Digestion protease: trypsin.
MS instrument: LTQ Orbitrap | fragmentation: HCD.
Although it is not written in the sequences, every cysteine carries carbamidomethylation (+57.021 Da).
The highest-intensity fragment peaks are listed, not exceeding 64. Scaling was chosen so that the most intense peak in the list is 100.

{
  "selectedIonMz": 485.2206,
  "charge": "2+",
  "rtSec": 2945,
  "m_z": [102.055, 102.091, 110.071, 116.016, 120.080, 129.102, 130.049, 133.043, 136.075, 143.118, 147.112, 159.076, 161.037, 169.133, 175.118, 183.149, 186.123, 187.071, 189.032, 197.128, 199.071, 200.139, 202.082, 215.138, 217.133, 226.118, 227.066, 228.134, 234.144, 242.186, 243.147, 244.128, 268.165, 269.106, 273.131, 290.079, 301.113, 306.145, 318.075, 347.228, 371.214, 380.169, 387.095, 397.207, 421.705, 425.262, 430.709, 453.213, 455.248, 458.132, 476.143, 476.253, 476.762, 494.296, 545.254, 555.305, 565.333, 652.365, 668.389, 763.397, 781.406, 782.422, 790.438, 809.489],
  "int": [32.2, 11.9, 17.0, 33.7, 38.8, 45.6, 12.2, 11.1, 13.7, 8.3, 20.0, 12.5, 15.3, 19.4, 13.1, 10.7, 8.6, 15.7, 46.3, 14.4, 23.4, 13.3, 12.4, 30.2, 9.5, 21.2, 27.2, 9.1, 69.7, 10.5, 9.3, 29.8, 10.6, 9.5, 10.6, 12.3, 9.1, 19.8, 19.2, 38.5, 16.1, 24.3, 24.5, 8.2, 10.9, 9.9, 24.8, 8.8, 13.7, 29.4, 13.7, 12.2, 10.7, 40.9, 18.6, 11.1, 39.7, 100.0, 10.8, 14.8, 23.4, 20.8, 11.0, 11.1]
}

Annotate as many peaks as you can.
102.055 → imm(E)
120.080 → imm(F)
129.102 → y1-H2O
133.043 → imm(C(cam))
147.112 → y1
159.076 → internal SA
161.037 → a1
189.032 → b1
234.144 → y2
290.079 → a2
306.145 → internal SAF
318.075 → b2
347.228 → y3
387.095 → b3-H2O
458.132 → b4-H2O
476.143 → b4
494.296 → y4
565.333 → y5
652.365 → y6
763.397 → y7-H2O
781.406 → y7

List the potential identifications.
[+27.9949]-CESAFLSK
Estimated probability: 90%

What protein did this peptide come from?
Large ribosomal subunit protein eL24 (RPL24, P83731), residues 36 to 43.